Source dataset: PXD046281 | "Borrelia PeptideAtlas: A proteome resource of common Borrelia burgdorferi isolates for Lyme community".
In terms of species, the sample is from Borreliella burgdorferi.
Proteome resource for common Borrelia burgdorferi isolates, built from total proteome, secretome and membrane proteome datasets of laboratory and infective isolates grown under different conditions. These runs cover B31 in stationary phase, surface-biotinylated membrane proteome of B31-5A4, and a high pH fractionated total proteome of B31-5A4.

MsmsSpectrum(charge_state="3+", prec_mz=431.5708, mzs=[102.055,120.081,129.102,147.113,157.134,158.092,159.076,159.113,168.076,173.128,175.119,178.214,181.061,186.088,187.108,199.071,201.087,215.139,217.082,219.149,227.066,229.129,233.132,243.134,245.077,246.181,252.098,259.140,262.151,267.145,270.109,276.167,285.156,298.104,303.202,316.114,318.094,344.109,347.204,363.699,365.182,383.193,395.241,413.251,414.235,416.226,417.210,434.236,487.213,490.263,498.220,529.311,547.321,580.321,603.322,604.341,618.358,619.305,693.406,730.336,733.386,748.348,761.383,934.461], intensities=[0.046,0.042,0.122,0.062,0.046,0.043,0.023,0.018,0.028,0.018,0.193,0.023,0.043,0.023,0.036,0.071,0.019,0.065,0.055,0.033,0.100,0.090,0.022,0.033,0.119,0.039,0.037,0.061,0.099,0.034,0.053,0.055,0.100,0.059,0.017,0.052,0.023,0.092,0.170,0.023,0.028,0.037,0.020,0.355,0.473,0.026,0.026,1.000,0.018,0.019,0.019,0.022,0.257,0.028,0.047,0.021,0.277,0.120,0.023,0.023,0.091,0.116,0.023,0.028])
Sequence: none found
Precursor neutral mass: 1291.691 Da